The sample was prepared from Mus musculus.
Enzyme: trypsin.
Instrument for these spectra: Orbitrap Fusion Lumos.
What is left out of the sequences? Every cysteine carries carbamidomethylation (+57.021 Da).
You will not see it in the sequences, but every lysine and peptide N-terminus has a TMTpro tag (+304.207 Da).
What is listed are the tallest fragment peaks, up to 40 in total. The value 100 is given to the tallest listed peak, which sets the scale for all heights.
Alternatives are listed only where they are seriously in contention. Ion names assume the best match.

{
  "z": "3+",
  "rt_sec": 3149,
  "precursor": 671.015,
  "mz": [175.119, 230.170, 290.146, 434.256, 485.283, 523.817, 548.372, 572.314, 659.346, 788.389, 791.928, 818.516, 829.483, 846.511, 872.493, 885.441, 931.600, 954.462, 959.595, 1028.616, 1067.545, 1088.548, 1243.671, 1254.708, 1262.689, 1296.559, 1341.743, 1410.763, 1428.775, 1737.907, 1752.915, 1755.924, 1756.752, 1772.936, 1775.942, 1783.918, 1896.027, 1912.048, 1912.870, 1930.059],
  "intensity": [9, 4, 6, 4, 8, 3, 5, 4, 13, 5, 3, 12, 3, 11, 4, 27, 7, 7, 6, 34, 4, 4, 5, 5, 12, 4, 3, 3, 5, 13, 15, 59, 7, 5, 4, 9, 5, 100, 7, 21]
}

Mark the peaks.
y1 +R = 175.119, y5 = 485.283, y6 +S = 572.314, y7 +S = 659.346, y8 +E = 788.389, y9 +P = 885.441, b5 = 846.511, b6 +I = 959.595, y10-H3PO4 = 954.462, y11-H3PO4 = 1067.545, b5-NH3 = 829.483, b7-H3PO4 = 1028.616, b9-H3PO4 = 1254.708, b10-H3PO4 = 1341.743, b11-H3PO4 = 1428.775, b13-H3PO4^2+ = 791.928, a5 = 818.516, a6 = 931.600

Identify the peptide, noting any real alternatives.
RVTNAIS(ph)PESSPGVGR (prob. 99%)

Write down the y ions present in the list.
y1, y5, y6, y7, y8 and y9.